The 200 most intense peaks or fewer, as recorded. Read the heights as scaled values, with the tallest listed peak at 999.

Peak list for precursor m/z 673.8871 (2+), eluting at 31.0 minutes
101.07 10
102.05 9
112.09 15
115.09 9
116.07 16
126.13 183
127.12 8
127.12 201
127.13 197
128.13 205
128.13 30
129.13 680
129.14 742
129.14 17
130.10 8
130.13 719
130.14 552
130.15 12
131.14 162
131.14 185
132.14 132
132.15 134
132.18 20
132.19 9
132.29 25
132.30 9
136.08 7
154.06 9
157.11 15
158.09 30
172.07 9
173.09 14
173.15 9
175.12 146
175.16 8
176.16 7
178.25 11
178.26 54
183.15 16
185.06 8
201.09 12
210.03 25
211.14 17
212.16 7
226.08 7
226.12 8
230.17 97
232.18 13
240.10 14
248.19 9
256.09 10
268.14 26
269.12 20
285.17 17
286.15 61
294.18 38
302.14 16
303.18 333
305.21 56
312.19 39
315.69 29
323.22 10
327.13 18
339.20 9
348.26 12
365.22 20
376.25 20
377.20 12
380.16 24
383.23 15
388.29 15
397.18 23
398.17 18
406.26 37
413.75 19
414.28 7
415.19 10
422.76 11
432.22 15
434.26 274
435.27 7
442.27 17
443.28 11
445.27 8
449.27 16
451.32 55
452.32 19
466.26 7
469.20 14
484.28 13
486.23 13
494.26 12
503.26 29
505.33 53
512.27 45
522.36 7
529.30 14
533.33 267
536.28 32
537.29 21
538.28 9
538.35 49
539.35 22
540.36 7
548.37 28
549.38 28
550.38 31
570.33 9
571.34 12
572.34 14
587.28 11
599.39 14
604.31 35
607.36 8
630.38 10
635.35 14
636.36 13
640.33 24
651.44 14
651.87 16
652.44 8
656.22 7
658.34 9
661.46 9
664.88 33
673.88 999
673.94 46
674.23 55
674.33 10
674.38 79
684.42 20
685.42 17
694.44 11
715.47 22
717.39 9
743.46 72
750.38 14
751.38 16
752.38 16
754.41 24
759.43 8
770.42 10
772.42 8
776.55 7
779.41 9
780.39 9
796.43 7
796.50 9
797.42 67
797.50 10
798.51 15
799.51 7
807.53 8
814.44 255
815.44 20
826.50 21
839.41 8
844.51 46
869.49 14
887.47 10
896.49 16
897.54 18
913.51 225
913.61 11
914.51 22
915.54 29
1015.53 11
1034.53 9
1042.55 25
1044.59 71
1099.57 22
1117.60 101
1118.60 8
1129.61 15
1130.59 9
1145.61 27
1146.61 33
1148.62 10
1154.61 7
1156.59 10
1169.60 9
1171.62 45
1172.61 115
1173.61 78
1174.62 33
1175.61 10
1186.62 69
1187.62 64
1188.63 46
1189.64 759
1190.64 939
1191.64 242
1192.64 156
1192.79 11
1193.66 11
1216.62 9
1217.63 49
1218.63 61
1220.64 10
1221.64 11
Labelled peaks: y1 +R 175.12 | y2 +Q 303.18 | y3 +E 432.22 | y4 +A 503.26 | y5 +T 604.31 | y6 +L 717.39 | y7 +P 814.44 | y8 +V 913.51 | b1 +[TMTpro]-E 434.26 | b2 +V 533.33 | b3 +P 630.38 | b4 +L 743.46 | b5 +T 844.51 | b6 +A 915.54 | b7 +E 1044.59 | y1-H2O 157.11 | y1-NH3 158.09 | y2-H2O 285.17 | y2-NH3 286.15 | y3-NH3 415.19 | y4-NH3 486.23 | y5-NH3 587.28 | y7-H2O 796.43 | y7-NH3 797.42 | y8-NH3 896.49 | b5-H2O 826.50 | b6-H2O 897.54 | a1 406.26 | a2 505.33 | a4 715.47 | prec-H2O²⁺ 664.88 | prec²⁺ 673.88 | internal PLT-H2O 294.18 | internal TAE 302.14 | internal PLT 312.19 | internal PLTA 383.23 | internal PLTAE 512.27 | internal PLTAEQ 640.33 | imm(Q) 101.07 | imm(E) 102.05 | imm(R-NH3) 112.09 | intact tag 305.21 | reporter ion 126.13 | reporter ion 127.12 | reporter ion 127.12 | reporter ion 127.13 | reporter ion 128.13 | reporter ion 128.13 | reporter ion 129.13 | reporter ion 129.14 | reporter ion 129.14 | reporter ion 130.13 | reporter ion 130.14 | reporter ion 130.15 | reporter ion 131.14 | reporter ion 131.14 | reporter ion 132.14 | reporter ion 132.15 | y7 M+1 815.44 | y8 M+1 914.51
Peptide: [TMTpro]-EVPLTAEQR
P(correct): 99%
Mods: a TMTpro tag on the N-terminus
Molecular formula: C52[13C]7H100N14[15N]2O19
Explained intensity: 62%
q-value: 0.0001
Order not shown by the fragments: none

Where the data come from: The biological material was derived from Mus musculus. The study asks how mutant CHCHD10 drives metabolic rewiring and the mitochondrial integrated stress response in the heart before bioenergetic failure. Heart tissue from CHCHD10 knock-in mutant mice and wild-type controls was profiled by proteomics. Recorded for this sample: material: heart. Protease for the digest: trypsin. Setup: Orbitrap Fusion Lumos, HCD.